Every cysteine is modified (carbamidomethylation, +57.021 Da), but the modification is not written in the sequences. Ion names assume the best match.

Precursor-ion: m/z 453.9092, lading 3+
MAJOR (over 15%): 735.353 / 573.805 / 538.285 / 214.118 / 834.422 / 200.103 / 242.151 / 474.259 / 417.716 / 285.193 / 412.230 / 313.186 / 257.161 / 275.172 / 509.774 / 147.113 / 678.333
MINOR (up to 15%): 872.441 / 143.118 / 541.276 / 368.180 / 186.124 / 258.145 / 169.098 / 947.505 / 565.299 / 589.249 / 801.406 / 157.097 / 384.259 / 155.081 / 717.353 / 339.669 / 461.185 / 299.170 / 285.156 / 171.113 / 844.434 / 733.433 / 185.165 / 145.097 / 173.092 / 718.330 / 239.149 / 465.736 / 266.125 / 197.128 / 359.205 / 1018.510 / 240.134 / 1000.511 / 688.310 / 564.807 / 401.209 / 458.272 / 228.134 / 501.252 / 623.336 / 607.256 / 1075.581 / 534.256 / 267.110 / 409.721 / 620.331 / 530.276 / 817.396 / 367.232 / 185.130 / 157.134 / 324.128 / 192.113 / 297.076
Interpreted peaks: 147.11 = y1 +K; 275.17 = y2 +Q; 412.23 = y3 +H; 541.28 = y4 +E; 678.33 = y5 +H; 339.67 = y5^2+; 735.35 = y6 +G; 368.18 = y6^2+; 834.42 = y7 +V; 417.72 = y7^2+; 947.51 = y8 +L; 474.26 = y8^2+; 509.77 = y9^2+ +A; 538.29 = y10^2+ +G; 573.81 = y11^2+ +A; 623.34 = y12^2+ +V; 214.12 = b3 +GGV; 285.16 = b4 +A; 257.16 = y2-18; 258.15 = y2-17; 718.33 = y6-17; 817.40 = y7-17; 186.12 = a3; 143.12 = internal VA-28; 157.10 = internal GV; 157.13 = internal AL-28; 171.11 = internal VA; 185.13 = internal AL; 200.10 = internal AGA; 228.13 = internal GVA; 242.15 = internal GAL; 266.13 = internal HQ; 267.11 = internal HE; 299.17 = internal VAGA; 313.19 = internal AGAL; 324.13 = internal GHE
Call: GGVAGALVGHEHQK
Match confidence: near certain, 99%
PTMs: none
Chemical formula: C58H94N20O18
Share of listed intensity explained: 75%
Protein: Glycine zipper domain-containing protein (RvY_13337-1, A0A1D1VW31)
Taxon: Ramazzottius varieornatus
Peptide ends: one end was not made by the enzyme

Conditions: Organisms in this study: Ramazzottius varieornatus and Hypsibius exemplaris. Storage cells from 100 starved adults per replicate isolated in HBSS, filtered (35 µm), processed with iST kit (lysis, trypsin digestion); nanoLC C18 120 min gradient, Orbitrap Exploris 480 with FAIMS (CV -45/-60), DDA HCD. The sample: material: storage cells; treatment: starved 48 h. Digestion protease: trypsin. MS instrument: Orbitrap Exploris 480 | fragmentation: HCD.